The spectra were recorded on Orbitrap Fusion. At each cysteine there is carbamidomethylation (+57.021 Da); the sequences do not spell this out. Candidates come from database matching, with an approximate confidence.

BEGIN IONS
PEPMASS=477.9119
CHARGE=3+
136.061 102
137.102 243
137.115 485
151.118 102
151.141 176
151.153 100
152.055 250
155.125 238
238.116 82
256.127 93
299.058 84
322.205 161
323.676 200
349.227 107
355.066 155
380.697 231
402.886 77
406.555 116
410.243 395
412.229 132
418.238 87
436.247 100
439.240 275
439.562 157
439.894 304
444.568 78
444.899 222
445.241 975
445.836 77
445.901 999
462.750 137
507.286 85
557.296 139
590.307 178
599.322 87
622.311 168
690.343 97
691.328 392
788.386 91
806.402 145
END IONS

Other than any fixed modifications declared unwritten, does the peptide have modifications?
Yes. Modification(s): a heavy SILAC label on R1, phosphorylation on S7, a heavy SILAC label on K9 and a heavy SILAC label on K13.

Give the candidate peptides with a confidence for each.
{"R(+10)PATADS(ph)PK(+8)PSAK(+8)": "almost certain"}

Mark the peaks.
{"445.241": "parent-H3PO4^3", "137.115": "y1-H2O", "410.243": "y4", "691.328": "b7-H3PO4", "155.125": "y1", "590.307": "b12-H3PO4^2", "622.311": "b6", "322.205": "y6^2", "462.750": "b9-H3PO4^2", "436.247": "b4", "256.127": "int. PSA", "788.386": "b8-H3PO4", "418.238": "b4-H2O", "507.286": "b5", "238.116": "int. PSA-H2O"}

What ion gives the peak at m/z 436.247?
At m/z 436.247 the ion is b4, which denotes the first 4 residues (RPAT), charge 1+.

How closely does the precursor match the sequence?
That is an error of +0.7 ppm, since the calculated m/z is 477.9116.